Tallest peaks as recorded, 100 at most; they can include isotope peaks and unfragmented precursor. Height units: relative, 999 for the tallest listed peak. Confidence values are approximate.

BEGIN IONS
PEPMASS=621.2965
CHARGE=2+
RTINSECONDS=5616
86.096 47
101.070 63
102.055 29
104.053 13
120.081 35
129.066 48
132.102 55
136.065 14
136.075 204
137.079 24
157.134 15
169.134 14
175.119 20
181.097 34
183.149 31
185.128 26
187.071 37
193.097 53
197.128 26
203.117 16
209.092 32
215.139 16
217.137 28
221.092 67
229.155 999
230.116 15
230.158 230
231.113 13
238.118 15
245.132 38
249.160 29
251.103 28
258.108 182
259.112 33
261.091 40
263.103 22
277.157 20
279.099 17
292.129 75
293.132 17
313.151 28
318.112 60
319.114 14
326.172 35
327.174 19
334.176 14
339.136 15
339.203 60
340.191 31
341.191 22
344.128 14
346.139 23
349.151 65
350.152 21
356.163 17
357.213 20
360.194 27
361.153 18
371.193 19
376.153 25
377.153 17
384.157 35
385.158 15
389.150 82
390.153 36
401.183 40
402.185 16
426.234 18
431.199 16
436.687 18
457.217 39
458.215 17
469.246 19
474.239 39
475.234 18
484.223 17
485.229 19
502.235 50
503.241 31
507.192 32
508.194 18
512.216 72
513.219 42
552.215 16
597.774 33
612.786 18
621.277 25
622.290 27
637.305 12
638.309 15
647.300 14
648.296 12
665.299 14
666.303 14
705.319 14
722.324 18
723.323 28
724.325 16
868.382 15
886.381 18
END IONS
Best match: AGEMLYGYQPL
Match confidence: 0.99
Other candidates: -
Elemental formula: C57H84N12O17S; Share of listed intensity explained: 73%; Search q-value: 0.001; Observed mass: 1240.578 Da; Peptide ends: one end was not made by the enzyme; Stretches of unproven order: A1-G2
Matched peaks:
86.096,Imm-L/I
101.070,a(2)
102.055,Imm-E
104.053,Imm-M
129.066,b(2)
132.102,y(1)
136.075,Imm-Y
137.079,Imm-Y 13C
187.071,internal-GE
193.097,internal-YG-CO
217.137,internal-ML-CO
221.092,internal-YG
229.155,y(2)
230.116,a(3)
230.158,y(2) 13C
245.132,internal-ML
249.160,internal-LY-CO
258.108,b(3)
259.112,b(3) 13C
261.091,internal-EM
277.157,internal-LY
292.129,internal-YQ
293.132,internal-YQ 13C
318.112,internal-GEM
319.114,internal-GEM 13C
334.176,internal-LYG
339.203,y(3)-H2O
340.191,y(3)-NH3
349.151,internal-GYQ
350.152,internal-GYQ 13C
357.213,y(3)
361.153,a(4)
384.157,internal-YGY
385.158,internal-YGY 13C
389.150,b(4)
390.153,b(4) 13C
431.199,internal-GEML
474.239,a(5)
484.223,b(5)-H2O
502.235,b(5)
503.241,b(5) 13C
512.216,internal-YGYQ
513.219,internal-YGYQ 13C
612.786,precursor-NH3(2+)
637.305,a(6)
665.299,b(6)
722.324,b(7)

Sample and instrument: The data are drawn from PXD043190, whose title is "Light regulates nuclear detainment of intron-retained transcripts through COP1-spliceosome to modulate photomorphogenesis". This sample is of Arabidopsis thaliana origin. The proteins underwent trypsin digestion. MS/MS on Orbitrap Fusion, fragmentation by HCD.